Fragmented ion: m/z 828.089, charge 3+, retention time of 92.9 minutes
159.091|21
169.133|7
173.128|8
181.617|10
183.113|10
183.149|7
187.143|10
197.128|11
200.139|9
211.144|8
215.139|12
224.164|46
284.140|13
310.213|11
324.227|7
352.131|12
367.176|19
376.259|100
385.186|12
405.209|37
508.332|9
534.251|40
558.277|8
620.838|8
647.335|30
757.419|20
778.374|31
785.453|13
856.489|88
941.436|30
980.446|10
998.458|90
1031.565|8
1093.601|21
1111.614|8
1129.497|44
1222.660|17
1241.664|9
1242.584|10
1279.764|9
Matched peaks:
998.458 y10
856.489 b9
1129.497 y11
534.251 y6
405.209 y5
778.374 y8
647.335 y7
941.436 y9
159.091 imm. W
367.176 internal PWT-H2O
1222.660 b12-H2O
284.140 internal PW
785.453 b8
385.186 internal PWT
215.139 internal TL
352.131 internal MGY
310.213 b3
197.128 b2
1242.584 y12
187.143 internal TL-CO
980.446 y10-H2O
211.144 internal PL
183.149 internal PL-CO
169.133 a2
324.227 internal PLI
Hits:
1. VPLIGFTGAPWTLMGYMIEGGGSK: confident, 99%
Modified residues: none
Protein match: Uroporphyrinogen decarboxylase (Urod, Q9V595)
Protein positions: 144-167
Measured neutral mass: 2481.245 Da

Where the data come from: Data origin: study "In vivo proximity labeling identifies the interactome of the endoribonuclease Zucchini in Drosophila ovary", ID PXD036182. Organism of origin: Drosophila melanogaster. Protein digestion was performed with trypsin. Mass spectrometer: Orbitrap Eclipse. Fragmentation method: HCD.